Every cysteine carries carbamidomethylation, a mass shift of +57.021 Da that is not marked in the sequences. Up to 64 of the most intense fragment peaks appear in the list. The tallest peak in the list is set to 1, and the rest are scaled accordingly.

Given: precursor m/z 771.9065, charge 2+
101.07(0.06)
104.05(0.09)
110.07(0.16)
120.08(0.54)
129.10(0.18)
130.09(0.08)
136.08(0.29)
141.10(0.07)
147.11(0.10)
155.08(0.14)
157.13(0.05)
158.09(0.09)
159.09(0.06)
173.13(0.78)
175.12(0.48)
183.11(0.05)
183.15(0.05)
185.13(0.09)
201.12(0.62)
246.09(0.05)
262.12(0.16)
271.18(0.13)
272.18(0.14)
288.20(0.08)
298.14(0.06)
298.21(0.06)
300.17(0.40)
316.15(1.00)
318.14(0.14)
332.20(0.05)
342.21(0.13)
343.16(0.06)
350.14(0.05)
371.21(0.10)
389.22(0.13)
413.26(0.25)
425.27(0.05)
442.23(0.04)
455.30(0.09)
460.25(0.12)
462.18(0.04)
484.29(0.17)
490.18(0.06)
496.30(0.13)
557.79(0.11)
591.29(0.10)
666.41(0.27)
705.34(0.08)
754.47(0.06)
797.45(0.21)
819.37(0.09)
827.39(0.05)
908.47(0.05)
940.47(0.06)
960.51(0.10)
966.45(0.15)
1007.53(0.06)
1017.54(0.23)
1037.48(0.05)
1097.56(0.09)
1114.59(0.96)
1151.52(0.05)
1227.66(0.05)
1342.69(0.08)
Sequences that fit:
  TVDLPGYMGIAHLR, 99%
Mods: none
Monoisotopic mass: 1541.8024 Da
Mass error: -2.6 ppm
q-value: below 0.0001
Protein: Amidophosphoribosyltransferase (ad-7, F5HFP2)
Position in protein: 66-79
Fragment assignments: 175.12 (y1), 288.20 (y2), 425.27 (y3), 496.30 (y4), 666.41 (y6), 797.45 (y7), 960.51 (y8), 1017.54 (y9), 1114.59 (y10), 557.79 (y10 2+), 1227.66 (y11), 1342.69 (y12), 201.12 (b2), 316.15 (b3), 158.09 (y1-NH3), 271.18 (y2-NH3), 1097.56 (y10-NH3), 183.11 (b2-H2O), 298.14 (b3-H2O), 173.13 (a2), 155.08 (internal-PG), 157.13 (internal-IA-CO), 185.13 (internal-IA), 318.14 (internal-PGY), 104.05 (M immonium), 110.07 (H immonium), 136.08 (Y immonium)

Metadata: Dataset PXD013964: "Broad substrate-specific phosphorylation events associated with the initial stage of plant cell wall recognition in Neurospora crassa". The sample was obtained from Neurospora crassa. Conditions of this sample: strain: FGSC 2489; genotype: wild type; medium: Vogel's salts, pre-grown on 2% sucrose; treatment: cellobiose; dose: 0.5%; time: 2 minute. Protein cleavage by trypsin. The data come from Q Exactive.